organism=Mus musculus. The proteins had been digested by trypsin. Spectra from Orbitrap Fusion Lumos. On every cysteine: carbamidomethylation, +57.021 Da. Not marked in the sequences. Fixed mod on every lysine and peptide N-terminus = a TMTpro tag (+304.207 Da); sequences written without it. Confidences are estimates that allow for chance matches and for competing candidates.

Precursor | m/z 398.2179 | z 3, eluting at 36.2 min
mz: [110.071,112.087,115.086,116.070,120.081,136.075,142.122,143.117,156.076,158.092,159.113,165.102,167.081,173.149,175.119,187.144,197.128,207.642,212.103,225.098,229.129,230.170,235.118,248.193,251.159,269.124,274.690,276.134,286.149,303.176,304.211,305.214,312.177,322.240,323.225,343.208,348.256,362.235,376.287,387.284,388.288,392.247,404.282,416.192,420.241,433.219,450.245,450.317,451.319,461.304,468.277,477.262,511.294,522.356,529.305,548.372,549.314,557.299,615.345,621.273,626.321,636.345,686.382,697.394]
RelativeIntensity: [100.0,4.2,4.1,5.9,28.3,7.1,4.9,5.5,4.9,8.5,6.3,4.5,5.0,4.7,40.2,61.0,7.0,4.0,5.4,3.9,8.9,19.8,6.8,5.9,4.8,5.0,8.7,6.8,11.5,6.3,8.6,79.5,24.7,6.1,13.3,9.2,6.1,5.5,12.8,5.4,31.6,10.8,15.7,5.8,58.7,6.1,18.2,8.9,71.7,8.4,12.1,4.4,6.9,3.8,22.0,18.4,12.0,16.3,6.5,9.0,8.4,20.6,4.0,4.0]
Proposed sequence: DHSVFQR
Assignment confidence: 99%
Modifications: only the fixed ones | Molecular formula: C46[13C]7H82N14[15N]2O15 | Theoretical neutral mass: 1191.6321 Da | Share of listed intensity explained: 47% | Backbone bonds with an ion: 6 of 6 | Protein: DnaJ homolog subfamily A member 4 (Dnaja4, Q9JMC3) | Residues: 248-254 | Observed mass: 1191.632 Da | Order taken from the database: none
Peak annotations:
110.071 → immonium H
112.087 → immonium R-NH3
120.081 → immonium F
158.092 → y1-NH3
175.119 → y1
286.149 → y2-NH3
303.176 → y2
305.214 → tag ion
392.247 → a1
420.241 → b1
433.219 → y3-NH3
450.245 → y3
529.305 → a2
549.314 → y4
557.299 → b2
626.321 → b3-H2O
636.345 → y5